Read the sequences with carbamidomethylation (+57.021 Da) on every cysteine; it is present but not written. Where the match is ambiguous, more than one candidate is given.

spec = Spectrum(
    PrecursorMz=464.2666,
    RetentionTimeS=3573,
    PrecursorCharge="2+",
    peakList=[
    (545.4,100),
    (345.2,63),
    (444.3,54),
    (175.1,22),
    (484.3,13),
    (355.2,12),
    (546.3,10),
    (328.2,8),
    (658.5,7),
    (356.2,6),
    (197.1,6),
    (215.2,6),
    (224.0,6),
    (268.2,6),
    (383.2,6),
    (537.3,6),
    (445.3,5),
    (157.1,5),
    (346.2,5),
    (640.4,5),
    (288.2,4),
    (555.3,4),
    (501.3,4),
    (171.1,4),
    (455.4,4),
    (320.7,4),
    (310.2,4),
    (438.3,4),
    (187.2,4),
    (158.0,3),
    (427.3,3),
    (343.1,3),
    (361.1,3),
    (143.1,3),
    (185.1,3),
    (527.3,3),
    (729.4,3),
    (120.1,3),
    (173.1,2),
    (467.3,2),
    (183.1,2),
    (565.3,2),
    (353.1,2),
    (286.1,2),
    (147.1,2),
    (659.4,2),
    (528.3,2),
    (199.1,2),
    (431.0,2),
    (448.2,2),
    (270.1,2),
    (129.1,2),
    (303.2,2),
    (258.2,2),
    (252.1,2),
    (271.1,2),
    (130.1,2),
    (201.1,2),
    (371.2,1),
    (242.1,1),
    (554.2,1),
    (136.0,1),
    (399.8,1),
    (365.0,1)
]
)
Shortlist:
* (pyro)-QSALTVGIR [0.99]
Modifications: cyclisation to pyroglutamate on the N-terminus; Formula: C40H70N12O13; Calculated mass: 926.5185 Da; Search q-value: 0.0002; Precursor neutral mass: 926.519 Da; Residues whose order the peaks leave open: Q1-S2
Peak assignments: 175.1 y1 +R, 288.2 y2 +I, 345.2 y3 +G, 444.3 y4 +V, 545.4 y5 +T, 658.5 y6 +L, 729.4 y7 +A, 383.2 b4, 484.3 b5 +T, 328.2 y3-NH3, 427.3 y4-NH3, 527.3 y5-H2O, 467.3 b5-NH3, 565.3 b6-H2O, 171.1 a2, 355.2 a4, 555.3 a6, 445.3 y4 isotope, 546.3 y5 isotope, 659.4 y6 isotope

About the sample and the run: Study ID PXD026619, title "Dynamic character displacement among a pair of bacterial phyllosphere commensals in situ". Species listed for the study: Rhizobium sp. Leaf68 and Sphingomonas sp. Leaf257. Peptides were produced with trypsin as the protease. The mass spectrometer used was Orbitrap Fusion, with HCD as the fragmentation method. Low-resolution MS/MS; allow 0.5 m/z on fragment masses.